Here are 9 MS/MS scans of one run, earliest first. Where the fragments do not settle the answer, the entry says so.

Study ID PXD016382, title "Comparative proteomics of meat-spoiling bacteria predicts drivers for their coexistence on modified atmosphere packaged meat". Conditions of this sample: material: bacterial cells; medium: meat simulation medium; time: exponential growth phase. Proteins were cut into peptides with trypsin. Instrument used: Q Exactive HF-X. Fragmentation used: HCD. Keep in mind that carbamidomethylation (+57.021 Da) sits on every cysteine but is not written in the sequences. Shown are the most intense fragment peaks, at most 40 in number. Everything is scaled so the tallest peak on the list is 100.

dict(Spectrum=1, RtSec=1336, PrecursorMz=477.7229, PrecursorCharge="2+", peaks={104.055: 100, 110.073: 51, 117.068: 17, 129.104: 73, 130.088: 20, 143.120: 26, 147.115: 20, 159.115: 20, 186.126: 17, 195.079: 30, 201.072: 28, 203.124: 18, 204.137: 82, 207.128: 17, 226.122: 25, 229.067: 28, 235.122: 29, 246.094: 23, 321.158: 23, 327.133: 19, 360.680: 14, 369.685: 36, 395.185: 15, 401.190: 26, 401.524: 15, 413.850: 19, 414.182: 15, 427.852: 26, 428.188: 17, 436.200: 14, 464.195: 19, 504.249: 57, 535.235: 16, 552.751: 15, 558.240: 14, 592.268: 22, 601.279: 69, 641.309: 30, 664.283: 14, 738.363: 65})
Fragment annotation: no assignments
Shortlist: no peptide assigned

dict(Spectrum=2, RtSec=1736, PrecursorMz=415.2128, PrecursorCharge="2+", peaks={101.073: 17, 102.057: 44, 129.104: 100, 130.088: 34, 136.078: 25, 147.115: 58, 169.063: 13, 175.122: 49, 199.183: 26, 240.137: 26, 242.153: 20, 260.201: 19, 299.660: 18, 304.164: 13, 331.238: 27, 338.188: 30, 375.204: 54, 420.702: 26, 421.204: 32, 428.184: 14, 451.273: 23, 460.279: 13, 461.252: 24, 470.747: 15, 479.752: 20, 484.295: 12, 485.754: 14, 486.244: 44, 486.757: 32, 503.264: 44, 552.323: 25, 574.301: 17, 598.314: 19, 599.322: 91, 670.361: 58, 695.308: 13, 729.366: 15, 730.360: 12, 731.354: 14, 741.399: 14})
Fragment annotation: 147.115 -> y1 | 260.201 -> y2 | 130.088 -> y1-NH3
Shortlist: {"TTDHDIK": "25%"}

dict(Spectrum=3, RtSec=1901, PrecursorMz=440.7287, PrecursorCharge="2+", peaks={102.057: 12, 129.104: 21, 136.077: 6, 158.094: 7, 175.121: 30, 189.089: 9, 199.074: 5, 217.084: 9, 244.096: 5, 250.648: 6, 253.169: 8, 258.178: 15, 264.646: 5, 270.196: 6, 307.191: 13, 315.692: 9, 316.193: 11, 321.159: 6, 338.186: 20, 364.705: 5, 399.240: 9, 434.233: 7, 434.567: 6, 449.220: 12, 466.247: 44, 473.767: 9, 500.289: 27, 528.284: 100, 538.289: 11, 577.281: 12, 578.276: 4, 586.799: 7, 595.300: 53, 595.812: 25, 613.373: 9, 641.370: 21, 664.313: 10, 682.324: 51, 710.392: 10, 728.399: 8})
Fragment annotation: no assignments
Shortlist: no reliable match

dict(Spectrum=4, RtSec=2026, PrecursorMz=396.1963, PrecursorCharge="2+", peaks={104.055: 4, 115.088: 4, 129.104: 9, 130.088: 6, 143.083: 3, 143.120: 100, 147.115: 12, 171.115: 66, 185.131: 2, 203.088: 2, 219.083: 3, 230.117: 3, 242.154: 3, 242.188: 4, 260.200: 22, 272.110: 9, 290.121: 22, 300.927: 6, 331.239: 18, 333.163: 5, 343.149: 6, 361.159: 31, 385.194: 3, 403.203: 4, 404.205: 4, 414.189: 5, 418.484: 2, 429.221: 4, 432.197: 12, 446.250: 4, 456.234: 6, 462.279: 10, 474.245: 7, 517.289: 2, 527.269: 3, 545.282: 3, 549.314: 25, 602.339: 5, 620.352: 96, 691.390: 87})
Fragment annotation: no assignments
Shortlist: unknown

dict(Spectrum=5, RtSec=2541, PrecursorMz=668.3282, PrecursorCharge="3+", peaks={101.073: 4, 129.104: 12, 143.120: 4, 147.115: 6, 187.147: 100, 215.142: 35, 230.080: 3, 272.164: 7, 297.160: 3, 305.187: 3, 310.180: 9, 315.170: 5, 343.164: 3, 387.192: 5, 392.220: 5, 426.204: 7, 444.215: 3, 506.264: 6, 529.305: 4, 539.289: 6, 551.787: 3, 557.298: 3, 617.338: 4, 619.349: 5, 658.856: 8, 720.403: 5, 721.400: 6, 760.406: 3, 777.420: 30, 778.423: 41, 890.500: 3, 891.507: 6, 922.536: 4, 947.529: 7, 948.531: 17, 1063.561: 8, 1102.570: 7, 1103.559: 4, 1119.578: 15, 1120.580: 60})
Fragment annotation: no assignments
Shortlist: not identified

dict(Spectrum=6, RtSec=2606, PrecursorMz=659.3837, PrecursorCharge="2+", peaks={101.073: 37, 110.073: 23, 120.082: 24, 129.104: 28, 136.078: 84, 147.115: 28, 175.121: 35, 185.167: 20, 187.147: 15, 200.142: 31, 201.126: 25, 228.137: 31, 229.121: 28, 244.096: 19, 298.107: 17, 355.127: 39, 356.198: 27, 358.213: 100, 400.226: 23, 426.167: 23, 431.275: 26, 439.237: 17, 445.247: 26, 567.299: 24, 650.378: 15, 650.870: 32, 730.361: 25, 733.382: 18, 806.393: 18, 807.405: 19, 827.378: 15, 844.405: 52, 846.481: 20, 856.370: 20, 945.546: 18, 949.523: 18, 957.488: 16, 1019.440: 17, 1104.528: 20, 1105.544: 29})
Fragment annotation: no assignments
Shortlist: none found

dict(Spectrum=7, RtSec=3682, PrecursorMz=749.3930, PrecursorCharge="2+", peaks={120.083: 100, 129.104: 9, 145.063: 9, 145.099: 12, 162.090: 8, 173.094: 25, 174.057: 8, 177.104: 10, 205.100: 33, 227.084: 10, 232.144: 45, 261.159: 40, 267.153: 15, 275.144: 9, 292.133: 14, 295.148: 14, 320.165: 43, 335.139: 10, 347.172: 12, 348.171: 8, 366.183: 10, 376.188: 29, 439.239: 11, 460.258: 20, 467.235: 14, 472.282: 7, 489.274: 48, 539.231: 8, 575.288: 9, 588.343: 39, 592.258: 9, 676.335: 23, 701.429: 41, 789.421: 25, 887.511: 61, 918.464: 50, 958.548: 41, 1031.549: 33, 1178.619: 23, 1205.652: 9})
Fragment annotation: no assignments
Shortlist: not identified

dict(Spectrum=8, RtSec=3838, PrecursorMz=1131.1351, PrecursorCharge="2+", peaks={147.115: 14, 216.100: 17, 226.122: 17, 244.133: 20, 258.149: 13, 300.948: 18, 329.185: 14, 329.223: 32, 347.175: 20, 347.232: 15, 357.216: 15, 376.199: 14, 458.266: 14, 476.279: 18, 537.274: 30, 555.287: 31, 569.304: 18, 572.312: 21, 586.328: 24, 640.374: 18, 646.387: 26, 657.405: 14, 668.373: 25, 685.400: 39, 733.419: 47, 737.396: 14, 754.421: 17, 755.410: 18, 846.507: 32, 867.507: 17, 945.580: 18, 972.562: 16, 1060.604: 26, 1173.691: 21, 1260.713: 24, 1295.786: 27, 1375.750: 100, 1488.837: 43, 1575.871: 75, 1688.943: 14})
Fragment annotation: no assignments
Shortlist: unknown

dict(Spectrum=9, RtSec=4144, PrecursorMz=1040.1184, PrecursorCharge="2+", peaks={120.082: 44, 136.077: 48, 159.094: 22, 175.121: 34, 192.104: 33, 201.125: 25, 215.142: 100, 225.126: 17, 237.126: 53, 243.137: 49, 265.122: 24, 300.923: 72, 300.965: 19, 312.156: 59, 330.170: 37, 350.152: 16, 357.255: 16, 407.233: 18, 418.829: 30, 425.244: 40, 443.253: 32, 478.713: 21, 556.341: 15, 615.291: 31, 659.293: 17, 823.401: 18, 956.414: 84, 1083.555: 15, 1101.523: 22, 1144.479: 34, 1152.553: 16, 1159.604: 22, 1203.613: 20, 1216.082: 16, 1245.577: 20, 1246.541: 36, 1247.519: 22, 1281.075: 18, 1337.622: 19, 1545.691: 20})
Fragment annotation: no assignments
Shortlist: no reliable match